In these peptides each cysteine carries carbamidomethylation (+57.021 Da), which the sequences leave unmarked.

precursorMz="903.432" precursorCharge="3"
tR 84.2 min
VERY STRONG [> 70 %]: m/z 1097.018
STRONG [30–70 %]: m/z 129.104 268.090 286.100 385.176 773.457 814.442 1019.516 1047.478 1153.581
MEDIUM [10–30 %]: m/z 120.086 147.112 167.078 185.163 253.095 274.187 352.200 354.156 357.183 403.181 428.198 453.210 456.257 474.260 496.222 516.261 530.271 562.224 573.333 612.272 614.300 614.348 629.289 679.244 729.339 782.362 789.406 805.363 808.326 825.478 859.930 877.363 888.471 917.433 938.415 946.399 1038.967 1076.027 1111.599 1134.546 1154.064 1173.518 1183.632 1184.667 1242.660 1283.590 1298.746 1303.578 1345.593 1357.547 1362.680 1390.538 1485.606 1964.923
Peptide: DTSVIVEMDNSRNLDMDSIVAEVR, probability 99%
Modified residues: none
Calculated mass: 2707.2793 Da
Share of listed intensity explained: 48%
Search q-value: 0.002
What each peak is:
y(2): 274.19
b(3)-H2O: 286.10
b(4)-H2O: 385.18
b(4): 403.18
y(4)-H2O: 456.26
y(4): 474.26
b(5): 516.26
y(5): 573.33
y(7): 773.46
y(15) 2+: 859.93
y(8): 888.47
y(16) 2+: 917.43
y(9): 1019.52
y(18)-NH3 2+: 1038.97
y(18) 2+: 1047.48
y(19) 2+: 1097.02
y(10): 1134.55
y(20) 2+: 1153.58
b(11)-H2O: 1173.52
y(17): 1964.92

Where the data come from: Organism: Cyprinus carpio. Sample conditions: material: skin mucus; treatment: Ichthyophthirius multifiliis exposure by cohabitation; time: 1 day post-exposure; group: exposed 1 day. Protein cleavage by trypsin. Recorded on TripleTOF 5600.